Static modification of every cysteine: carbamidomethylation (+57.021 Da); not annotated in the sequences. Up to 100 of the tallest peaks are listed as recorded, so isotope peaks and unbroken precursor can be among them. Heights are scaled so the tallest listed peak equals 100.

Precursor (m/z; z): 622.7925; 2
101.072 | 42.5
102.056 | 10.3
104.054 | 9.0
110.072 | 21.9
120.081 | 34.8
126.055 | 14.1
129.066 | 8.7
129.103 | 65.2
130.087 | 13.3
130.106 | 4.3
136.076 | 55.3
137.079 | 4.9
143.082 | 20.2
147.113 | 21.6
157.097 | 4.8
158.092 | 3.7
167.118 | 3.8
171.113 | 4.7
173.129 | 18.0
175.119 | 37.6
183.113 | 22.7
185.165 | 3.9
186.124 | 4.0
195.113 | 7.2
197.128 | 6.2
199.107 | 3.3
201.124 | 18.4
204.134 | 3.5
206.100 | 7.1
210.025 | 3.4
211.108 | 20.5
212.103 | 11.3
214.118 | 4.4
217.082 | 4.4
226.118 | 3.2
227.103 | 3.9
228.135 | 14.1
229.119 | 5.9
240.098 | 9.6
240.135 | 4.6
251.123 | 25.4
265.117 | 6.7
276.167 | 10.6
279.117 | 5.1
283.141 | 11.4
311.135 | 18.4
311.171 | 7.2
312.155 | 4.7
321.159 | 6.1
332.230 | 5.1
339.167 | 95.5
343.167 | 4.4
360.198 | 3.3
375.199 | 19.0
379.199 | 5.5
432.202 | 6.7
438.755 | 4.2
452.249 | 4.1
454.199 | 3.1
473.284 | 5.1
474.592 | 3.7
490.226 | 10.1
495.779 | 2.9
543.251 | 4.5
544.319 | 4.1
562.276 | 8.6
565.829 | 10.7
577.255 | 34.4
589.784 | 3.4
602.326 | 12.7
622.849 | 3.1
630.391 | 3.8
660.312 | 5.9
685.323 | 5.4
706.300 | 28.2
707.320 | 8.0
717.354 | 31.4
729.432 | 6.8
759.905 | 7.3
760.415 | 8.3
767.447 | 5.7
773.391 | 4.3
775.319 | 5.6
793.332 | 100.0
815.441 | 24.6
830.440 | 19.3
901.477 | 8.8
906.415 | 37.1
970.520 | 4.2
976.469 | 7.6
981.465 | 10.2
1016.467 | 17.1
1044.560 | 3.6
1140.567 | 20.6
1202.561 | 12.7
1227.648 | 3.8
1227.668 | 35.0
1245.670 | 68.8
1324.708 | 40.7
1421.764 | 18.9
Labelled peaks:
101.072 immonium Q
102.056 immonium E
158.092 y1-NH3
175.119 y1
183.113 a2
211.108 b2
311.171 a3
321.159 b3-H2O
339.167 b3
375.199 y3
452.249 b4
490.226 y4
577.255 y5
706.300 y6
775.319 y7-H2O
793.332 y7
906.415 y8
1016.467 y9-H2O
Peptide: [Gln->pyro-Glu]-QVQLSESDAER (prob. 99%)
Modifications: cyclisation to pyroglutamate on the N-terminus
Calculated mass: 1243.5681 Da
Cleavages seen: 8 of 10
From protein: Uncharacterized protein (Tb03.30P12.810, Q57ZB9)
Organism: Trypanosoma brucei
Precursor neutral mass: 1243.570 Da
Order taken from the database: Q1-V2, A9-E10

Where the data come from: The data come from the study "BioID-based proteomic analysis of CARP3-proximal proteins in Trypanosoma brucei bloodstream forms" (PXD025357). The sample was sourced from Trypanosoma brucei. The sample: material: cells; time: bloodstream form. Protein digestion was performed with trypsin. Spectrometer: Q Exactive. Processing: isotope clusters collapsed and converted to charge 1; other peaks left as measured.